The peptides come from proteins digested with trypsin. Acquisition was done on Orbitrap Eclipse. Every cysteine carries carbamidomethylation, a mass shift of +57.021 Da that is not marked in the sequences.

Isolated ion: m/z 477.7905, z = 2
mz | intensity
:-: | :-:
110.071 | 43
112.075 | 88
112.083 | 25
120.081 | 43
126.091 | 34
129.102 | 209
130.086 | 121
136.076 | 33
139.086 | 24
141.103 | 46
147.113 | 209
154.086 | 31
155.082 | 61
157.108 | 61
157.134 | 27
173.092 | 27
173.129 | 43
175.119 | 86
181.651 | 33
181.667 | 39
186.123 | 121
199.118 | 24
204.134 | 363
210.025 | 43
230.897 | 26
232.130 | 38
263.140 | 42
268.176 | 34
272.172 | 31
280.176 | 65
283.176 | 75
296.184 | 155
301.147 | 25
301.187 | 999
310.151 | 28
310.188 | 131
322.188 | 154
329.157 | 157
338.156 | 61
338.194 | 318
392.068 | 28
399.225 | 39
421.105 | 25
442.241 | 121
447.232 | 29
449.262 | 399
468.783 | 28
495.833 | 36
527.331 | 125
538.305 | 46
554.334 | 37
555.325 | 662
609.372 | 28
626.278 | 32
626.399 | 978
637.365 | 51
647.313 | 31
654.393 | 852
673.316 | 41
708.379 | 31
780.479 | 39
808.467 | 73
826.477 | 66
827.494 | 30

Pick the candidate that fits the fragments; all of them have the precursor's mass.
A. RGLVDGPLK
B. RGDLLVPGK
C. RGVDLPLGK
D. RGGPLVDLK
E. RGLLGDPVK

B, namely RGDLLVPGK. Matching the b and y ions to the spectrum gives 2 for A, 8 for B, 3 for C, 2 for D and 2 for E.

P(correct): 99%
Fragment ions:
y1-18 129.102
y1-17 130.086
y1 147.113
int(PG) 155.082
y2-18 186.123
y2 204.134
y3-18 283.176
y3 301.187
b3 329.157
int(GDLL) 399.225
b4 442.241
precursor-18^2 468.783
a5 527.331
b5 555.325
a6 626.399
b6-17 637.365
b6 654.393
b8 808.467